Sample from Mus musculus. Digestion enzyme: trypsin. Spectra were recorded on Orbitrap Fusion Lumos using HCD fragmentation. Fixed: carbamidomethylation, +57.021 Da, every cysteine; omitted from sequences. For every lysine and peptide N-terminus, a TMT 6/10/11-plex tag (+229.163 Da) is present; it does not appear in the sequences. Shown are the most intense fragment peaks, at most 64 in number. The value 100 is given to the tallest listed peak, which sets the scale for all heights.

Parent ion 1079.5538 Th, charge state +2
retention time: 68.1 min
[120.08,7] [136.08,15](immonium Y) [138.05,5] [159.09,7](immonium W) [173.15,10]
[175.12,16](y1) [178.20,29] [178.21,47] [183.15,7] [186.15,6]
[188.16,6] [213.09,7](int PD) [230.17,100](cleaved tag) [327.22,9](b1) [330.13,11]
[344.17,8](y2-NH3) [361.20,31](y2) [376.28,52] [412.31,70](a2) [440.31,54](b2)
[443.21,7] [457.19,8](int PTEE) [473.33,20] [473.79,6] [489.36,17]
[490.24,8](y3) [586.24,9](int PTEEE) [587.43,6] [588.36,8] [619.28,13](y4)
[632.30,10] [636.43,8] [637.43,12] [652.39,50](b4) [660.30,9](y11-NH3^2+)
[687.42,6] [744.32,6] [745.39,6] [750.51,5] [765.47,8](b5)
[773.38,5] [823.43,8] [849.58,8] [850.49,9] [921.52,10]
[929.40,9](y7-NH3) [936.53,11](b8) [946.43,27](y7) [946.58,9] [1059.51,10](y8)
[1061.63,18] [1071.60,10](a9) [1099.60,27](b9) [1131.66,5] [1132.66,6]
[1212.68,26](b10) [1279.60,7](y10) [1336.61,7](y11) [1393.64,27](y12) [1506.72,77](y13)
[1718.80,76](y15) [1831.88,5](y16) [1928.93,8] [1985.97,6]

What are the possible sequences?
PIPDIGGGYIPTEEEWR (0.99)

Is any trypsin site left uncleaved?
None present.

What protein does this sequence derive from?
OCIA domain-containing protein 1 (Ociad1, Q9CRD0), residues 17 to 33.

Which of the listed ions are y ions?
y1, y2, y3, y4, y7, y8, y10, y11, y12, y13, y15 and y16.

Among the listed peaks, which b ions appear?
b1, b2, b4, b5, b8, b9 and b10.